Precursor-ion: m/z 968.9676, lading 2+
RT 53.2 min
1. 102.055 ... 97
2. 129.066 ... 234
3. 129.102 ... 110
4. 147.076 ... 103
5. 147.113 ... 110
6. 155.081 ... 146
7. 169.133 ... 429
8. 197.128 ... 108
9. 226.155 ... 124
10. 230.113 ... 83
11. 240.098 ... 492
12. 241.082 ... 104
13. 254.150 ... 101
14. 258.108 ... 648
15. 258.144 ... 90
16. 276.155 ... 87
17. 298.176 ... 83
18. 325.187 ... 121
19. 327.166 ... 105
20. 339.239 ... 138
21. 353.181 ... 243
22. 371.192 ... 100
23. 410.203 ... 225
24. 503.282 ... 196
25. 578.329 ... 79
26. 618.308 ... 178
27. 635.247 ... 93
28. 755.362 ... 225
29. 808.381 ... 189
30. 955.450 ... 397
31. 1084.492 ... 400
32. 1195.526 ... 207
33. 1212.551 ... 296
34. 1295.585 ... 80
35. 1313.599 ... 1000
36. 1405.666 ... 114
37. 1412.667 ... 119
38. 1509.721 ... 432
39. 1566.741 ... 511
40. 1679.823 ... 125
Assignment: EQLGPVTQEFW[+3.9949]DNLEK
Match confidence: 0.90
Elemental formula: C86H129N21O30
Calculated mass: 1935.9214 Da
Intensity explained: 87%
Backbone bonds with an ion: 13 of 15
Measured neutral mass: 1935.921 Da
Stretches of unproven order: E1-Q2, N13-L14
Interpreted peaks: 1313.599 [y10] | 258.108 [b2] | 1566.741 [y13] | 240.098 [b2-H2O] | 1509.721 [y12] | 169.133 [internal PV-CO] | 1084.492 [y8] | 955.450 [y7] | 1212.551 [y9] | 353.181 [b3-H2O] | 410.203 [b4-H2O] | 755.362 [y12^2+] | 1195.526 [y9-NH3] | 503.282 [y4] | 808.381 [y6] | 618.308 [y5] | 155.081 [internal GP] | 1679.823 [y14] | 1412.667 [y11] | 147.113 [y1] | 129.102 [y1-H2O] | 197.128 [internal PV] | 241.082 [b2-NH3] | 254.150 [internal GPV] | 371.192 [b3] | 102.055 [a1] | 258.144 [y2-H2O] | 276.155 [y2] | 298.176 [internal PVT] | 230.113 [a2] | 1295.585 [y10-H2O]

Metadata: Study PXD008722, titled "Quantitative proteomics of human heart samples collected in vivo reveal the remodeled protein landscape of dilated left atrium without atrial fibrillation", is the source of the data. The sample comes from Homo sapiens. Recorded for this sample: material: right atrium biopsy; clinical group: mitral valve regurgitation; fraction: 10. Protease: trypsin. Peptides were fragmented with HCD and the spectra were recorded on Q Exactive.